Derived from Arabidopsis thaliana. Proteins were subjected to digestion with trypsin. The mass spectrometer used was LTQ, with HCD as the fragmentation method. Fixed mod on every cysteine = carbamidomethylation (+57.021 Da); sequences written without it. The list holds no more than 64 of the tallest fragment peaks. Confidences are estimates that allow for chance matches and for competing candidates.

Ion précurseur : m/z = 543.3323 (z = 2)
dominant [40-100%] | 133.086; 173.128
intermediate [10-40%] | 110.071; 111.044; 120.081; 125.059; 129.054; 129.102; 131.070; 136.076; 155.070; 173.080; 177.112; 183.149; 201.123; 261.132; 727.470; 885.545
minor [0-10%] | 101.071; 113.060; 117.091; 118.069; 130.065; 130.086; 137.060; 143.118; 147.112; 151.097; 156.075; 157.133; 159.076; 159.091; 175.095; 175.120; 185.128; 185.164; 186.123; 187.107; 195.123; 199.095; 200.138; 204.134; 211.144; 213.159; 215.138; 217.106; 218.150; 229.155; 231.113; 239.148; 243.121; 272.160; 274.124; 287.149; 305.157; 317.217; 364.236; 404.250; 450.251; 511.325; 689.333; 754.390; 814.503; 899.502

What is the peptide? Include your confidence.
SLASPIISGLK
Confidence: 0.95

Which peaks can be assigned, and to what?
147.11 [y1], 317.22 [y3], 404.25 [y4], 727.47 [y7], 364.24 [y7++], 814.50 [y8], 885.55 [y9], 201.12 [b2], 272.16 [b3], 129.10 [y1-H2O], 130.09 [y1-NH3], 173.13 [a2]

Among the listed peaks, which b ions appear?
b2 and b3.